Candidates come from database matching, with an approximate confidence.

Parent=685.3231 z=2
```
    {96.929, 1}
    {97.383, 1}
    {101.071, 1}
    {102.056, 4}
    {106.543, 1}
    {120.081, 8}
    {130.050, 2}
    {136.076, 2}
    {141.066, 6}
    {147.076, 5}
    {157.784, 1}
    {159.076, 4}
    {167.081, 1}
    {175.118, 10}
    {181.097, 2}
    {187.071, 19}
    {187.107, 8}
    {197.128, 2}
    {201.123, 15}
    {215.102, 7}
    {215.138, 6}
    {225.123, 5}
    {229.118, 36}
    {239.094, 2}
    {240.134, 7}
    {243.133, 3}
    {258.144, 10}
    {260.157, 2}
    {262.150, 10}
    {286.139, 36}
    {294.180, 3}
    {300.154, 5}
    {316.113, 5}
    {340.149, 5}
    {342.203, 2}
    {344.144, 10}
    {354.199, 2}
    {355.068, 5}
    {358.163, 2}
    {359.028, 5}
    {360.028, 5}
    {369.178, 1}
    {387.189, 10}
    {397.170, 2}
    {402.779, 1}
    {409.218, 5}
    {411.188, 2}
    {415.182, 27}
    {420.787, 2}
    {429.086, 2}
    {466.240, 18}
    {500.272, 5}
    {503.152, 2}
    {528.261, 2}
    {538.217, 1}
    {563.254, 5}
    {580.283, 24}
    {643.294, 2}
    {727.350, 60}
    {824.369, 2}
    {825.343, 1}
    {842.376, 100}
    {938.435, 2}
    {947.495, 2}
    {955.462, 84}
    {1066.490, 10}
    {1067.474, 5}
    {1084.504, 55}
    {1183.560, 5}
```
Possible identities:
1. ADVELDFNGFSR (very strong, 99%)
Calculated mass: 1368.6310 Da
Precursor mass error: +0.5 ppm
Share of listed intensity explained: 88%
Bonds covered: 10 of 11
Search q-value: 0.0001
Neutral mass: 1368.632 Da
What each peak is:
842.38 → y7
955.46 → y8
727.35 → y6
1084.50 → y9
229.12 → int(VE)
286.14 → b3
415.18 → b4
580.28 → y5
187.07 → b2
466.24 → y4
201.12 → int(VE-CO)
175.12 → y1
1066.49 → y9-H2O
262.15 → y2
344.14 → int(DVE)
387.19 → a4
258.14 → a3
120.08 → F immonium
187.11 → int(DV-CO)
215.10 → int(DV)
215.14 → int(EL-CO)
340.15 → int(ELD-H2O)
409.22 → y3
563.25 → y5-NH3
1067.47 → y9-NH3
225.12 → int(EL-H2O)
500.27 → a5
159.08 → a2
102.06 → E immonium
243.13 → int(EL)
342.20 → int(VEL)
358.16 → int(ELD)
938.44 → y8-NH3
528.26 → b5
824.37 → y7-H2O
397.17 → b4-H2O
643.29 → b6
825.34 → y7-NH3

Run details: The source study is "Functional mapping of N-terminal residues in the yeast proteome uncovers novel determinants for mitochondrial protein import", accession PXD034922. Sample source (organism): Saccharomyces cerevisiae. Recorded for this sample: strain: BY4741; material: cells; genotype: NAT3-protein A tagged; treatment: bait Nat3p (NatB); extract: IgG affinity purification of translating ribosomes (sel-TRAP). Protease: trypsin. Instrument: Q Exactive (fragmentation by HCD).